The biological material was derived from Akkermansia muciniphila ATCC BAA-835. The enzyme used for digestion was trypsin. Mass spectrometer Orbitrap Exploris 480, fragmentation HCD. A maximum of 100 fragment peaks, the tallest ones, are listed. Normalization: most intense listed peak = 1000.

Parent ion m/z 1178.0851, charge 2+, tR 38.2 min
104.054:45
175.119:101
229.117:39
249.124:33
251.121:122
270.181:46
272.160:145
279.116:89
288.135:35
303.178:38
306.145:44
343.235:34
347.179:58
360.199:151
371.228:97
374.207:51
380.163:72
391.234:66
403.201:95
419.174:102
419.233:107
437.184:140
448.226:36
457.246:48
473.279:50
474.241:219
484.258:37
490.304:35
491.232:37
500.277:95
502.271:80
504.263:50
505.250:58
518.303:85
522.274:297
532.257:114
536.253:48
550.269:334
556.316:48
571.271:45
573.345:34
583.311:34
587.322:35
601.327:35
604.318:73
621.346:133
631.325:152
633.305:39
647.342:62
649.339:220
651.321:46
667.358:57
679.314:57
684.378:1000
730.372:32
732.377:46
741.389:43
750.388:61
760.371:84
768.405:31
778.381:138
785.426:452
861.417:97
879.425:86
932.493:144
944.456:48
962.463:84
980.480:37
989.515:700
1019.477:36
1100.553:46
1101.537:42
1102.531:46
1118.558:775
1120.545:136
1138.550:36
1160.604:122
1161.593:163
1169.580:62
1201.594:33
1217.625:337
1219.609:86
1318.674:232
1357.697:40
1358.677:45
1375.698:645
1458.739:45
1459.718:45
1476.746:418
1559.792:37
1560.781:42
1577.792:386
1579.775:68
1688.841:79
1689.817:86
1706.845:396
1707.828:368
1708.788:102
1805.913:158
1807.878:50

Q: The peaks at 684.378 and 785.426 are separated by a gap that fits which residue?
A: gap=101.048; residue=threonine (T); residue mass=101.048

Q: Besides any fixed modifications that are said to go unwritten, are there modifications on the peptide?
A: No, nothing to report.

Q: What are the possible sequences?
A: MFTGLVETTGTVEGFTPINGGAR (0.99)

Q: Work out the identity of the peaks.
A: 104.054 [M immonium], 175.119 [y1], 229.117 [int(VE)], 249.124 [int(FT)], 251.121 [a2], 270.181 [int(GLV)], 272.160 [int(TGL)], 279.116 [b2], 288.135 [int(FTG-H2O)], 303.178 [y3], 306.145 [int(FTG)], 360.199 [y4], 371.228 [int(TGLV)], 380.163 [b3], 419.174 [b4-H2O], 437.184 [b4], 474.241 [y5], 522.274 [a5], 532.257 [b5-H2O], 550.269 [b5], 587.322 [y6], 621.346 [a6], 631.325 [b6-H2O], 649.339 [b6], 651.321 [y13-NH3^2], 667.358 [y7-NH3], 684.378 [y7], 750.388 [a7], 760.371 [b7-H2O], 768.405 [y8-NH3], 778.381 [b7], 785.426 [y8], 861.417 [b8-H2O], 879.425 [b8], 932.493 [y9], 962.463 [b9-H2O], 980.480 [b9], 989.515 [y10], 1019.477 [b10-H2O], 1100.553 [y11-H2O], 1101.537 [y11-NH3], 1102.531 [y11-NH3 M+1], 1118.558 [y11], 1120.545 [b11-H2O], 1138.550 [b11], 1169.580 [parent-NH3^2], 1217.625 [y12], 1219.609 [b12-H2O], 1318.674 [y13], 1357.697 [y14-H2O], 1358.677 [y14-NH3], 1375.698 [y14], 1458.739 [y15-H2O], 1459.718 [y15-NH3], 1476.746 [y15], 1559.792 [y16-H2O], 1577.792 [y16], 1689.817 [y17-NH3], 1706.845 [y17], 1805.913 [y18]

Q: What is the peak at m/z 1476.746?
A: The annotation at m/z 1476.746 is y15, which stands for the last 15 residues (TGTVEGFTPINGGAR), charge 1+.

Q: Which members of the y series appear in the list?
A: y1, y3, y4, y5, y6, y7, y8, y9, y10, y11, y12, y13, y14, y15, y16, y17 and y18.